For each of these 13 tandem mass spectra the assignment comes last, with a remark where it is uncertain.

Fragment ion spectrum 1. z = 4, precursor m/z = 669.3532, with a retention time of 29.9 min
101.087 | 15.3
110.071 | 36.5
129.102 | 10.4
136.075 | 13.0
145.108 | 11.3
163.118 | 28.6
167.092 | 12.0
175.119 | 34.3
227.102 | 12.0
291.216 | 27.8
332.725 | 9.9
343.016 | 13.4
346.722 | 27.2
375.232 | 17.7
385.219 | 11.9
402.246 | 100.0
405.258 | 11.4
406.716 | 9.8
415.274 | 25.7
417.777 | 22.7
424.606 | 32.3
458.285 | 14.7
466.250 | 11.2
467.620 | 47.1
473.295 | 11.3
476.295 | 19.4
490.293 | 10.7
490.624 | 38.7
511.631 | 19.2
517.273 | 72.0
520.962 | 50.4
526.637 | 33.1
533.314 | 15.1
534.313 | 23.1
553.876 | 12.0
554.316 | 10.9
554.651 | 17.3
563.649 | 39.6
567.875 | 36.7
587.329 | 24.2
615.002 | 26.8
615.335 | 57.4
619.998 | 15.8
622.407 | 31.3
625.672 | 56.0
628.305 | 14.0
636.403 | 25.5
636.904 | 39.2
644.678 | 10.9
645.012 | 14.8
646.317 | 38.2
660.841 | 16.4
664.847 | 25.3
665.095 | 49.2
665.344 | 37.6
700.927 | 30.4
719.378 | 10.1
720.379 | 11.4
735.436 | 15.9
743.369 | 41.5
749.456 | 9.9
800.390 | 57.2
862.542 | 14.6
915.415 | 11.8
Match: [iTRAQ4plex]-K[iTRAQ4plex]FQGIK[iTRAQ4plex]HEC[Carbamidomethyl]QAN[Deamidated]GPEDLNR (confidence 55%) / [iTRAQ4plex]-K[iTRAQ4plex]FQGIK[iTRAQ4plex]HEC[Carbamidomethyl]QANGPEDLNR as its M+1 isotope (confidence 30%)
Peak assignments for the first candidate:
mz,ion
175.119,y1
402.246,y3
517.273,y4
646.317,y5
743.369,y6
800.390,y7
915.415,y8
346.722,b3^2
749.456,b4
375.232,b4^2
862.542,b5
567.875,b6^2
636.403,b7^2
424.606,b7^3
700.927,b8^2
467.620,b8^3
520.962,b9^3
563.649,b10^3
587.329,b11^3
625.672,b12^3
644.678,b13^3
385.219,y3-17
628.305,y5-18
664.847,precursor-18^4
665.095,precursor-17^4
227.102,internal-PE
110.071,imm(H)
145.108,whole tag
636.904,b7^2 iso1
645.012,b13^3 iso1
665.344,precursor-17^4 iso1

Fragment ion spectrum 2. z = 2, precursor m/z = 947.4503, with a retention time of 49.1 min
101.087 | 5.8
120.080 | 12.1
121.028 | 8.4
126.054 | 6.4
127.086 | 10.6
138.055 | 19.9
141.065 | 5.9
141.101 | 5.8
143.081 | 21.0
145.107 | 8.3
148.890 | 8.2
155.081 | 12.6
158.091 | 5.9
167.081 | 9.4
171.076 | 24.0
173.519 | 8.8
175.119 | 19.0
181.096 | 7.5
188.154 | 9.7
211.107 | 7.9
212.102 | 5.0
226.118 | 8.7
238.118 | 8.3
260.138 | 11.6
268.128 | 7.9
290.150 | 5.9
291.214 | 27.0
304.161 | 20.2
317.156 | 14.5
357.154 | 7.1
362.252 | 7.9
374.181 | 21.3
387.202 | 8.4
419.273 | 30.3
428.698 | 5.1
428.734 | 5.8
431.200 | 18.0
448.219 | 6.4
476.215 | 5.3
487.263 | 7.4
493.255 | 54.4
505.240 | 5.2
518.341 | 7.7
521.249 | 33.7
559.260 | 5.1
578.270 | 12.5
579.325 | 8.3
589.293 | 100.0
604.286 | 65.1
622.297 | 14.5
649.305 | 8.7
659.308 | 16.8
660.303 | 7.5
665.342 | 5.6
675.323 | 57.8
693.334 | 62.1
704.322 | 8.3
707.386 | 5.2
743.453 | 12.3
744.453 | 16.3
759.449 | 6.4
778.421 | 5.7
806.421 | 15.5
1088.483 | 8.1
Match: [iTRAQ4plex]-DNFTAIPEGTN[Deamidated]GVEER (confidence 99%)
Elemental formula: C77[13C]3H124N21[15N]O31
Calculated mass: 1892.8874 Da
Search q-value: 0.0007
Peak assignments:
mz,ion
175.119,y1
304.161,y2
589.293,y5
704.322,y6
1088.483,y10
260.138,b1
374.181,b2
521.249,b3
622.297,b4
693.334,b5
806.421,b6
158.091,y1-17
357.154,b2-17
604.286,b4-18
675.323,b5-18
493.255,a3
665.342,a5
778.421,a6
120.080,imm(F)

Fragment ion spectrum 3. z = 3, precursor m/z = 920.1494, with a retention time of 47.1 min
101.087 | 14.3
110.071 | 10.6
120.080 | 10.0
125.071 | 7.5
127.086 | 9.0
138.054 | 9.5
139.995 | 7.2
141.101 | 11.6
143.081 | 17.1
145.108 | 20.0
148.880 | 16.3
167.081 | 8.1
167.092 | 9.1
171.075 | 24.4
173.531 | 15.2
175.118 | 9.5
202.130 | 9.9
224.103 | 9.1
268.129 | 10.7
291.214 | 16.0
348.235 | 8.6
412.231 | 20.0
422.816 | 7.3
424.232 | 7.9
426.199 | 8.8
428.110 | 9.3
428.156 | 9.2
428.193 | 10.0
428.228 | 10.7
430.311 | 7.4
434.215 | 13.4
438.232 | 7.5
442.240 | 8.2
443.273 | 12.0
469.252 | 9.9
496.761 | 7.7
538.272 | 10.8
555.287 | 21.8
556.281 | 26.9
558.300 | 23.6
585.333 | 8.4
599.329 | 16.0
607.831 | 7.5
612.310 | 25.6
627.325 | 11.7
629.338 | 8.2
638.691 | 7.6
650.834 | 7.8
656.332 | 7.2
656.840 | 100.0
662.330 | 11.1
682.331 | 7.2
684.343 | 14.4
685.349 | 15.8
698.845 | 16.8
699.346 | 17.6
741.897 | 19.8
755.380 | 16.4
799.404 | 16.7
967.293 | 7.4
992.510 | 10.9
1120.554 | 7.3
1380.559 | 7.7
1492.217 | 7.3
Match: [iTRAQ4plex]-GPP[Oxidation]GSAGAP[Oxidation]GK[iTRAQ4plex]DGLNGLP[Oxidation]GPIGP[Oxidation]P[Oxidation]GPR (confidence 60%)
Peak assignments:
mz,ion
175.118,y1
442.240,y4
555.287,y5
612.310,y6
992.510,y10
496.761,y10^2
202.130,b1
412.231,b3
469.252,b4
556.281,b5
627.325,b6
684.343,b7
755.380,b8
599.329,b11^2
656.840,b12^2
685.349,b13^2
741.897,b14^2
424.232,y4-18
538.272,b5-18
143.081,internal-P[Oxidation]G-28
171.075,internal-P[Oxidation]G
268.129,internal-PP[Oxidation]G
426.199,internal-PP[Oxidation]GSA
438.232,internal-P[Oxidation]GPIG
443.273,internal-P[Oxidation]GK[iTRAQ4plex]
558.300,internal-P[Oxidation]GK[iTRAQ4plex]D
145.108,whole tag

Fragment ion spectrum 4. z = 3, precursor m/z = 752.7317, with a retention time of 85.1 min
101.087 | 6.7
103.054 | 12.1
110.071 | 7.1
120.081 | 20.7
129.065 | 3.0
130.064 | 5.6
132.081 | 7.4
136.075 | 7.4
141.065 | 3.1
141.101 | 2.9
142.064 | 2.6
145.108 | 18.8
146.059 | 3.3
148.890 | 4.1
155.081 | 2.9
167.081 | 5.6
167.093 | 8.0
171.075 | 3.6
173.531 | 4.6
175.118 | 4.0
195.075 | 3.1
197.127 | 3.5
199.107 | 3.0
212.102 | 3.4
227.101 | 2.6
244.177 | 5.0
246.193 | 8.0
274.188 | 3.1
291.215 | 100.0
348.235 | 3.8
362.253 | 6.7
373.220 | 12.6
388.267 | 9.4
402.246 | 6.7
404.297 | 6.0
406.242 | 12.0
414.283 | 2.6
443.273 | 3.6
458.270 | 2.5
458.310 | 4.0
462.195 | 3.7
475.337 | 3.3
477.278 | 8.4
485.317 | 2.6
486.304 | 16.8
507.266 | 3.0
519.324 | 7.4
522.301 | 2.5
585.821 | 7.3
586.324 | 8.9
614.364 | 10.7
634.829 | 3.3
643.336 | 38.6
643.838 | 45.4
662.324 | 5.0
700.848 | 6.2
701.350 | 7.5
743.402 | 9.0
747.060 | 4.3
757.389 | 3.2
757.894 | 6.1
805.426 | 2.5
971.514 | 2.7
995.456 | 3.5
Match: [iTRAQ4plex]-VELQELN[Deamidated]DRFANYIDK[iTRAQ4plex] (confidence 99%)
Elemental formula: C95[13C]6H158N24[15N]2O32
Calculated mass: 2255.1677 Da
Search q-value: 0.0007
Peak assignments:
mz,ion
291.215,y1
406.242,y2
519.324,y3
585.821,y8^2
643.336,y9^2
700.848,y10^2
757.389,y11^2
244.177,b1
373.220,b2
486.304,b3
614.364,b4
743.402,b5
971.514,b7
274.188,y1-17
634.829,y9-17^2
458.310,a3
747.060,precursor-17^3
120.081,imm(F)
136.075,imm(Y)
145.108,whole tag
586.324,y8^2 iso1
643.838,y9^2 iso1
701.350,y10^2 iso1

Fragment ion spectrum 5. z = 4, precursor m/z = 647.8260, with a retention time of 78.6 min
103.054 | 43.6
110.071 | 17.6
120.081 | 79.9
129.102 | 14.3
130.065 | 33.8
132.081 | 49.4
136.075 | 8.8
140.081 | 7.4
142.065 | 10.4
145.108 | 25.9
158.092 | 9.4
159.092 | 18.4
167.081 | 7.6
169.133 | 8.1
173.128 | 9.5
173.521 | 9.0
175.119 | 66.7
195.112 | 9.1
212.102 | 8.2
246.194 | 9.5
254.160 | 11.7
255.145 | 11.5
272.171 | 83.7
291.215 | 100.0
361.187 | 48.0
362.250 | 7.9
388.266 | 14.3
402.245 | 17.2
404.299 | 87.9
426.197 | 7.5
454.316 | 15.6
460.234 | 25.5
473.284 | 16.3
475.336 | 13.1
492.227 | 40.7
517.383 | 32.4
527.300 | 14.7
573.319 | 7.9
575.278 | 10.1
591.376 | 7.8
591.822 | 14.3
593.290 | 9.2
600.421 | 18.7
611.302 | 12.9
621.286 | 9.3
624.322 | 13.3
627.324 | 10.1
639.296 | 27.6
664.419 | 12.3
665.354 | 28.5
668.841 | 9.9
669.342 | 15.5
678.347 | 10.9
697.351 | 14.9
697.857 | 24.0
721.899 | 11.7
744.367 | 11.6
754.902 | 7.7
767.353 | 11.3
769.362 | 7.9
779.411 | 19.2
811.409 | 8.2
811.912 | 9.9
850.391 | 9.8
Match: [iTRAQ4plex]-TDMFQTVDLFEGK[iTRAQ4plex]D[Dehydrated]M[Oxidation]AAVQR (confidence 20%) / [iTRAQ4plex]-TDMFQTVDLFE[Dehydrated]GK[iTRAQ4plex]DM[Oxidation]AAVQR (confidence 15%)
Peak assignments for the first candidate:
mz,ion
175.119,y1
402.245,y3
473.284,y4
697.351,y11^2
811.409,y13^2
361.187,b2
492.227,b3
639.296,b4
767.353,b5
158.092,y1-17
527.300,y5-17
665.354,y11-64^2
779.411,y13-64^2
621.286,b4-18
850.391,b6-18
611.302,a4
120.081,imm(F)
145.108,whole tag
697.857,y11^2 iso1
811.912,y13^2 iso1

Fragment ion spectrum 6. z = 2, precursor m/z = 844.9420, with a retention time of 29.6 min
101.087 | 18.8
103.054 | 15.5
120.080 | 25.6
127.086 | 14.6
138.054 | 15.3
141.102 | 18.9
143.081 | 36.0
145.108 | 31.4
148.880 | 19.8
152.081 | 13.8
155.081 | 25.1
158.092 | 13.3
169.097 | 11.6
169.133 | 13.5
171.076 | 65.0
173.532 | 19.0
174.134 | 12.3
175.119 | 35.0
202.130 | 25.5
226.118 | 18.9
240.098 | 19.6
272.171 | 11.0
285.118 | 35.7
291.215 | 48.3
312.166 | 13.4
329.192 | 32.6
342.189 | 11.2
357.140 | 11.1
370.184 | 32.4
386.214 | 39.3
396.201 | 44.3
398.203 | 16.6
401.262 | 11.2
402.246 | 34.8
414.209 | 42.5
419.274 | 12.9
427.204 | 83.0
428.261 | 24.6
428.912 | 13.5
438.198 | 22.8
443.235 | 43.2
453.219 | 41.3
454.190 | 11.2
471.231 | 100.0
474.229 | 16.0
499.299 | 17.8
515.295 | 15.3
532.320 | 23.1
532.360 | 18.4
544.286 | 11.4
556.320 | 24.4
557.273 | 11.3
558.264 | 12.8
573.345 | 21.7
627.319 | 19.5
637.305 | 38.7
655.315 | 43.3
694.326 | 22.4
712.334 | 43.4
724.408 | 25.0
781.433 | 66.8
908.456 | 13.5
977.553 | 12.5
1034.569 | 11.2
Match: [iTRAQ4plex]-GE[Dehydrated]TGPSGPVGPAGAVGPR (confidence 75%) / [iTRAQ4plex]-GET[Dehydrated]GPSGPVGPAGAVGPR (confidence 15%)
Peak assignments for the first candidate:
mz,ion
175.119,y1
272.171,y2
329.192,y3
428.261,y4
499.299,y5
556.320,y6
724.408,y8
781.433,y9
977.553,y11
1034.569,y12
202.130,b1
414.209,b3
471.231,b4
655.315,b6
712.334,b7
908.456,b9
158.092,y1-17
312.166,y3-17
396.201,b3-18
453.219,b4-18
637.305,b6-18
694.326,b7-18
174.134,a1
386.214,a3
443.235,a4
627.319,a6
127.086,internal-GP-28
141.102,internal-PA-28
155.081,internal-GP
169.097,internal-PA
226.118,internal-GPA
145.108,whole tag

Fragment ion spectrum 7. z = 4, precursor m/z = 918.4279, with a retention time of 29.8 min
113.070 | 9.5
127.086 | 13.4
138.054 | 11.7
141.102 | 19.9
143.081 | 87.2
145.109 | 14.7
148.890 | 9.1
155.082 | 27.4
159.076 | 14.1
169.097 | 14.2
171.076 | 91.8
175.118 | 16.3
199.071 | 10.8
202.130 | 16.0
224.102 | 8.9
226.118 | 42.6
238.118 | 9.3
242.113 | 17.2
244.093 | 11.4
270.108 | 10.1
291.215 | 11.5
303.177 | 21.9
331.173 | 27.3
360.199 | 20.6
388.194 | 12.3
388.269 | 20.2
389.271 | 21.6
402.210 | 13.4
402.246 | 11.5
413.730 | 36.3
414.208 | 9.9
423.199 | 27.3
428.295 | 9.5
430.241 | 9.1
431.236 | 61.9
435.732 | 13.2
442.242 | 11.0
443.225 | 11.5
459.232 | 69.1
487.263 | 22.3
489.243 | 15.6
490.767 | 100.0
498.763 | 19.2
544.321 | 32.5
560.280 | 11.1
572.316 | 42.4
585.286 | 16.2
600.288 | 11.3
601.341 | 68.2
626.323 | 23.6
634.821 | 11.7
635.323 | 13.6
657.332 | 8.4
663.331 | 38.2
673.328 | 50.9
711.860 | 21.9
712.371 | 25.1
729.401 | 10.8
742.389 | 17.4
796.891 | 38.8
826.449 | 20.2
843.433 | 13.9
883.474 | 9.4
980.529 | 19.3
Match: [iTRAQ4plex]-GDPGFPGAQGEPGSQGEPGDPGLPGPPGLSIGD[Carbamidomethyl]GDQR (confidence 10%) / [iTRAQ4plex]-GDPGFPGAQGEPGSQGEPGDPGLPGPPGLSIGDGD[Carbamidomethyl]QR (confidence 10%) / [iTRAQ4plex]-GDPGFPGAQGE[Carbamidomethyl]PGSQGEPGDPGLPGPPGLSIGDGDQR (confidence 5%)
Peak assignments for the first candidate:
mz,ion
175.118,y1
303.177,y2
238.118,y4^2
634.821,y12^2
663.331,y13^2
711.860,y14^2
796.891,y16^2
202.130,b1
414.208,b3
600.288,b5-18
145.109,whole tag
635.323,y12^2 iso1

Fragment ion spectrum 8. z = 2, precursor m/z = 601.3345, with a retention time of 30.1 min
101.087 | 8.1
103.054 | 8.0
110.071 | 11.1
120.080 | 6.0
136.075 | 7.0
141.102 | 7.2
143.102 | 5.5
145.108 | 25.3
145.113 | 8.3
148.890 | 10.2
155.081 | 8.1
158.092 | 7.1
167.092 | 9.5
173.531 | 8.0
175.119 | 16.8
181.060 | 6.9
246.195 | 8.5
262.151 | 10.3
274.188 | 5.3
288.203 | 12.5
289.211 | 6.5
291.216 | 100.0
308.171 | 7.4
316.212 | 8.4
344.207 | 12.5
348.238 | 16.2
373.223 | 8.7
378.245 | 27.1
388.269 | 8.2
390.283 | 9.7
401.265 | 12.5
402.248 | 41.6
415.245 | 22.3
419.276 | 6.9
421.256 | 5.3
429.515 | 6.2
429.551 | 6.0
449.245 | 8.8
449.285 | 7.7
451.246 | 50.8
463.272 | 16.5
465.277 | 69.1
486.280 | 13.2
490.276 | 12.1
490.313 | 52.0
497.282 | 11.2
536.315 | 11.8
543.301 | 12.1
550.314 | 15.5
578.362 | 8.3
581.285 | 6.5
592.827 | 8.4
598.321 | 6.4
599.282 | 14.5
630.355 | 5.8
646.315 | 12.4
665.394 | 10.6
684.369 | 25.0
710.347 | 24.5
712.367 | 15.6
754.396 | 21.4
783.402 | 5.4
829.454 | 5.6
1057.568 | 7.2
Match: [iTRAQ4plex]-LDD[Dehydrated]EIAQK[iTRAQ4plex] (confidence 50%) / [iTRAQ4plex]-LDDE[Dehydrated]IAQK[iTRAQ4plex] (confidence 40%)
Peak assignments for the first candidate:
mz,ion
291.216,y1
419.276,y2
490.313,y3
829.454,y6
373.223,b2
599.282,b4
712.367,b5
783.402,b6
274.188,y1-17
401.265,y2-18
402.248,y2-17
684.369,a5
592.827,precursor-17^2

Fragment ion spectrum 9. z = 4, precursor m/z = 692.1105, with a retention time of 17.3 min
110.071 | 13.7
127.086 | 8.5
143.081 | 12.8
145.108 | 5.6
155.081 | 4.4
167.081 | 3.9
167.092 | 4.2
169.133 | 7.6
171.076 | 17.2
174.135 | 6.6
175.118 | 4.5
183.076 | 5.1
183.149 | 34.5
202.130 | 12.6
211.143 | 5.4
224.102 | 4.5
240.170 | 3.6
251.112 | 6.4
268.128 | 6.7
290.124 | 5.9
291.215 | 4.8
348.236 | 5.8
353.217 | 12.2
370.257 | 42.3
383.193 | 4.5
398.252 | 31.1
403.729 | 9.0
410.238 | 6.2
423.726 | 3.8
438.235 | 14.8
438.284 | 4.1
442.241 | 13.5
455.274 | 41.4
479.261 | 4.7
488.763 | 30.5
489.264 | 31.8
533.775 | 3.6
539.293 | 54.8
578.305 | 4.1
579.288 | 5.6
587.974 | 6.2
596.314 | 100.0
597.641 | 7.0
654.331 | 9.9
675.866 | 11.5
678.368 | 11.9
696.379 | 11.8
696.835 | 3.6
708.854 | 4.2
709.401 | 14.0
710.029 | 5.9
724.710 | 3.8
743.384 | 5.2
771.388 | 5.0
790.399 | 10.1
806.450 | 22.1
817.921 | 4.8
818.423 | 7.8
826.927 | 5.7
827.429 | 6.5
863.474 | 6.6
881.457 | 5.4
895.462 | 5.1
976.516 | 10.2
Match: [iTRAQ4plex]-GPVGPSGPP[Oxidation]GK[iTRAQ4plex]DGTSGHP[Oxidation]GPIGPP[Oxidation]GPR (confidence 65%)
Peak assignments:
mz,ion
175.118,y1
442.241,y4
539.293,y5
596.314,y6
709.401,y7
806.450,y8
403.729,y8^2
863.474,y9
976.516,y10
488.763,y10^2
202.130,b1
398.252,b3
455.274,b4
696.379,b7
675.866,b12^2
826.927,b16^2
895.462,b17^2
579.288,y6-17
423.726,y9-17^2
678.368,b7-18
817.921,b16-18^2
174.135,a1
370.257,a3
127.086,internal-GP-28
143.081,internal-P[Oxidation]G-28
155.081,internal-GP
171.076,internal-P[Oxidation]G
183.149,internal-PI-28
211.143,internal-PI
251.112,internal-HP[Oxidation]
268.128,internal-GPP[Oxidation]
438.235,internal-PVGPS
110.071,imm(H)
145.108,whole tag
489.264,y10^2 iso1
818.423,b16-18^2 iso1
827.429,b16^2 iso1

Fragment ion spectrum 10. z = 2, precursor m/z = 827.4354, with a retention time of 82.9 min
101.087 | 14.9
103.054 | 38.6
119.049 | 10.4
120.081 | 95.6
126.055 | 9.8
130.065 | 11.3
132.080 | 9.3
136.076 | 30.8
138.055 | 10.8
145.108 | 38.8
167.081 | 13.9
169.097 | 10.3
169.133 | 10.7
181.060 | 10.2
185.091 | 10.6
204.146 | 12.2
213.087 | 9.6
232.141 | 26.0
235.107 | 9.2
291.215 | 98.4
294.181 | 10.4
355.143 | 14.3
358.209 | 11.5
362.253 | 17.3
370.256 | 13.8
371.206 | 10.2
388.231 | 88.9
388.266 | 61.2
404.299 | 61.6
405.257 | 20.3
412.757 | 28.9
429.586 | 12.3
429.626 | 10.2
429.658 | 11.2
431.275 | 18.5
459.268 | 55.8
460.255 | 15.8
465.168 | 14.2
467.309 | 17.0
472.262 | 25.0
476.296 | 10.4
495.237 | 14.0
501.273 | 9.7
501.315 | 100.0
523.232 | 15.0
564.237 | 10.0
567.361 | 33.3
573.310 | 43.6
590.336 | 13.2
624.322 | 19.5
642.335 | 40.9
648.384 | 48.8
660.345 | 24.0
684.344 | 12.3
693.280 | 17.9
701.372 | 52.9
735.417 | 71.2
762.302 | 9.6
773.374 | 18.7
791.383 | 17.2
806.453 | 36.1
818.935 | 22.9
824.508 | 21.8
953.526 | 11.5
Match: [iTRAQ4plex]-SLNNQFASFID[Dehydrated]K[iTRAQ4plex] (confidence 90%)
Elemental formula: C70[13C]6H116N18[15N]2O21
Calculated mass: 1652.8766 Da
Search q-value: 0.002
Peak assignments:
mz,ion
291.215,y1
388.231,y2
501.315,y3
648.384,y4
735.417,y5
806.453,y6
953.526,y7
232.141,b1
459.268,b3
573.310,b4
701.372,b5
371.206,y2-17
684.344,b5-17
204.146,a1
431.275,a3
818.935,precursor-17^2
235.107,internal-SF
120.081,imm(F)
145.108,whole tag

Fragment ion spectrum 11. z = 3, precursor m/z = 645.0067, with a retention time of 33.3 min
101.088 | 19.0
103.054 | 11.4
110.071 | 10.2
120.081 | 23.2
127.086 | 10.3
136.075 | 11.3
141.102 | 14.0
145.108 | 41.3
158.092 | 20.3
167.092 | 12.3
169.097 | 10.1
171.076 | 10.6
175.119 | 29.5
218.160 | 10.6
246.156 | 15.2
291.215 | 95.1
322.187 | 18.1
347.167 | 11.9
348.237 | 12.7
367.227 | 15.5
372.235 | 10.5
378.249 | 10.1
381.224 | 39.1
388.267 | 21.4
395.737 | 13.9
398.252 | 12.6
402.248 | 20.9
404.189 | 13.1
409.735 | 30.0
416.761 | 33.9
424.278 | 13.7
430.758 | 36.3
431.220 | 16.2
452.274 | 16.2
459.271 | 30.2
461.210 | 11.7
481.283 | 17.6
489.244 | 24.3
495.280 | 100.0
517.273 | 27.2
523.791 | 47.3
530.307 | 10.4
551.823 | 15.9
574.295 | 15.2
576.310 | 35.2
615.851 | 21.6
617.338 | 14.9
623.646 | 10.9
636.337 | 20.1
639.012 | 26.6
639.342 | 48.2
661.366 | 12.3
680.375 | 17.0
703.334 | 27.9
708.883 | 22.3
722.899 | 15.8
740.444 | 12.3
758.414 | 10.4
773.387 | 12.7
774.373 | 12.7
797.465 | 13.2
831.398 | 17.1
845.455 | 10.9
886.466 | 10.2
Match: [iTRAQ4plex]-TNEK[iTRAQ4plex]VELQELND[Carbamidomethyl]R (confidence 60%) / [iTRAQ4plex]-TNEK[iTRAQ4plex]VELQE[Carbamidomethyl]LNDR (confidence 10%)
Peak assignments for the first candidate:
mz,ion
175.119,y1
347.167,y2
461.210,y3
574.295,y4
703.334,y5
831.398,y6
722.899,y10^2
246.156,b1
489.244,b3
381.224,b4^2
430.758,b5^2
495.280,b6^2
551.823,b7^2
615.851,b8^2
680.375,b9^2
158.092,y1-17
218.160,a1
639.012,precursor-18^3
639.342,precursor-17^3
145.108,whole tag

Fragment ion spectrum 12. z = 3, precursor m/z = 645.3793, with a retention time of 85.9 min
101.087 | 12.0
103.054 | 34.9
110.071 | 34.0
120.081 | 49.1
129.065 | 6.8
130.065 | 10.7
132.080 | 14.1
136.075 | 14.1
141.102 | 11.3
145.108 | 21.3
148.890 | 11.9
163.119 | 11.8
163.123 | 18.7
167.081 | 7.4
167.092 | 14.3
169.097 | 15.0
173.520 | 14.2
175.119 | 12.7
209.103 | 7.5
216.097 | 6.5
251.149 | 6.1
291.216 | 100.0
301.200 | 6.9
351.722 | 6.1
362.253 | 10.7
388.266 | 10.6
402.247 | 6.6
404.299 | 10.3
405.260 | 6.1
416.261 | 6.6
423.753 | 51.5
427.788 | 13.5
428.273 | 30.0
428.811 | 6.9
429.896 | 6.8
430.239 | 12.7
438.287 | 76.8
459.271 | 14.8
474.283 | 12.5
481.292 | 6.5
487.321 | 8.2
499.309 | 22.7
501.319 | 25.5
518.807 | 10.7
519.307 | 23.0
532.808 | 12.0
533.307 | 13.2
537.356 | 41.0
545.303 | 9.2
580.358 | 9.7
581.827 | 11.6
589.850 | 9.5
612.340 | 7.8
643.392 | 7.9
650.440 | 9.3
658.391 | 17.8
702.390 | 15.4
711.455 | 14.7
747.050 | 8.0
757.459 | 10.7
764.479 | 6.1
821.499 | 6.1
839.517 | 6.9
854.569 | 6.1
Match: [iTRAQ4plex]-SGK[iTRAQ4plex]LD[Carbamidomethyl]AFLVLEQLR (confidence 70%)
Peak assignments:
mz,ion
175.119,y1
416.261,y3
545.303,y4
658.391,y5
757.459,y6
423.753,b5^2
459.271,b6^2
532.808,b7^2
120.081,imm(F)
145.108,whole tag
533.307,b7^2 iso1

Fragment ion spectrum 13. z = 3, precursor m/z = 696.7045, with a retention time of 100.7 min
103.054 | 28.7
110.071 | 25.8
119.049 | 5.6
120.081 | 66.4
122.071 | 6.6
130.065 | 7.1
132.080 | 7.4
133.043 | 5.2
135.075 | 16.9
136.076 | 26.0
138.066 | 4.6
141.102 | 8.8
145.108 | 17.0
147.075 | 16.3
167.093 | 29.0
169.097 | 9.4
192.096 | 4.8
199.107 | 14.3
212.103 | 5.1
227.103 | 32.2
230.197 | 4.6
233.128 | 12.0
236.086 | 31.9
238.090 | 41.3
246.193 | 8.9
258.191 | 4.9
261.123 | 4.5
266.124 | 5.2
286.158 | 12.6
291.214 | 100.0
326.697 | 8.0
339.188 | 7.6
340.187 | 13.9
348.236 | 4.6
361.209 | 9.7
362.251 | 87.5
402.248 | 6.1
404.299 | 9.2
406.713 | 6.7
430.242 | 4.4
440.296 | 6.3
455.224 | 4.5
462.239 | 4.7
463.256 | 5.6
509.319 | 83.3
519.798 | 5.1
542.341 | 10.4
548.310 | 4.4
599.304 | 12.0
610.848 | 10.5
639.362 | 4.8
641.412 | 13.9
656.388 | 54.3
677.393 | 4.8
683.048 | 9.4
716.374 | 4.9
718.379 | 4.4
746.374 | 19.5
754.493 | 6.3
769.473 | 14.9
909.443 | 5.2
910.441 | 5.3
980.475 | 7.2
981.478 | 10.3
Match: [iTRAQ4plex]-H[Carbamidomethyl]PYFYAPELLFFAK[iTRAQ4plex] (confidence 90%)
Elemental formula: C100[13C]6H146N20[15N]2O22
Calculated mass: 2087.1124 Da
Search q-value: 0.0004
Peak assignments:
mz,ion
291.214,y1
362.251,y2
509.319,y3
656.388,y4
769.473,y5
339.188,b1
599.304,b3
746.374,b4
909.443,b5
455.224,b5^2
980.475,b6
639.362,y4-17
718.379,a4
141.102,internal-AP-28
169.097,internal-AP
199.107,internal-PE-28
227.103,internal-PE
233.128,internal-PY-28
261.123,internal-PY
340.187,internal-PEL
110.071,imm(H)
120.081,imm(F)
136.076,imm(Y)
145.108,whole tag
910.441,b5 iso1

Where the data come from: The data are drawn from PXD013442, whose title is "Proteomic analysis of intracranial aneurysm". The sample is from Homo sapiens. Enzyme used for proteolysis: trypsin. Fragmentation by HCD; spectra measured on LTQ Orbitrap.